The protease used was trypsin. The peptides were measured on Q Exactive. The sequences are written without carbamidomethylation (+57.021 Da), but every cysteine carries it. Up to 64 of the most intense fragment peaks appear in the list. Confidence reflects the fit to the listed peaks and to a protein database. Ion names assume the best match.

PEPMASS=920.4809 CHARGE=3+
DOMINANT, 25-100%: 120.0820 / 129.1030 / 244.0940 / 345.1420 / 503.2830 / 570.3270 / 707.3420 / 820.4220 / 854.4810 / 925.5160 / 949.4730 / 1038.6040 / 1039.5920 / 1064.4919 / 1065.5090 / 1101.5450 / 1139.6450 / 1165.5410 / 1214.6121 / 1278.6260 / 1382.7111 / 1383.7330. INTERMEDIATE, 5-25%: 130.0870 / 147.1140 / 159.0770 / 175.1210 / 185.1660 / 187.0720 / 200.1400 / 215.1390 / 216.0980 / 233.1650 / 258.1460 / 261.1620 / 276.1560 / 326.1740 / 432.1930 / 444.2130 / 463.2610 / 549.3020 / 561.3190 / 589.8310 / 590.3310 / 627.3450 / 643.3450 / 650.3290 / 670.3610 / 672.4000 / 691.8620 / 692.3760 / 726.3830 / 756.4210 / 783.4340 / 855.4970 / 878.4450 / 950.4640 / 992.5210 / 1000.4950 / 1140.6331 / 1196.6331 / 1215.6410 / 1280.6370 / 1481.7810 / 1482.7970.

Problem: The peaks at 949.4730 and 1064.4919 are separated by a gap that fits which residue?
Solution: The spacing comes out at 115.0189. That corresponds to aspartate (D), residue mass 115.0269.

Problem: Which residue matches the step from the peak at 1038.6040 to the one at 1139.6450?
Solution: The two peaks differ by 101.0410; this matches threonine (T), residue mass 101.0477.

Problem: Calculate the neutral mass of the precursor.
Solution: 2758.421 Da; that is (m/z − 1.00728) times 3.

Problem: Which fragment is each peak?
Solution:
147.1140  y1 +K
276.1560  y2 +E
503.2830  y4 +NL
650.3290  y5 +M[Oxidation]
707.3420  y6 +G
820.4220  y7 +L
949.4730  y8 +E
1064.4919  y9 +D
1165.5410  y10 +T
1278.6260  y11 +I
1280.6370  y24^2
200.1400  b2 +KA
670.3610  b6
783.4340  b7 +L
854.4810  b8 +A
925.5160  b9 +A
463.2610  b9^2
1038.6040  b10 +L
1139.6450  b11 +T
570.3270  b11^2
627.3450  b13^2 +GG
1382.7111  b14 +E
691.8620  b14^2
1481.7810  b15 +V
129.1030  y1-H2O
130.0870  y1-NH3
258.1460  y2-H2O
643.3450  y6-CH4SO
1000.4950  y9-CH4SO
1101.5450  y10-CH4SO
1214.6121  y23-H2O^2
561.3190  b11-H2O^2
589.8310  b12-H2O^2
590.3310  b12-NH3^2
159.0770  int(TG)
187.0720  int(GE)
215.1390  int(LT)
216.0980  int(TGG)
244.0940  int(QD)
345.1420  int(TGGE)
432.1930  int(LGM[Oxidation]N)
1482.7970  b15 M+1

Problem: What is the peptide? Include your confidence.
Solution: KANLQDLAALTGGEVITDELGM[Oxidation]NLEK
ID confidence: 0.99
Runners-up: n/a

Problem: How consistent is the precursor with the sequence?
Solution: From the calculated m/z, 920.4759, an error of +5.4 ppm follows.

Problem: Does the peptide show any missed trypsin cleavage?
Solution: Number missed: 1, directly after K1.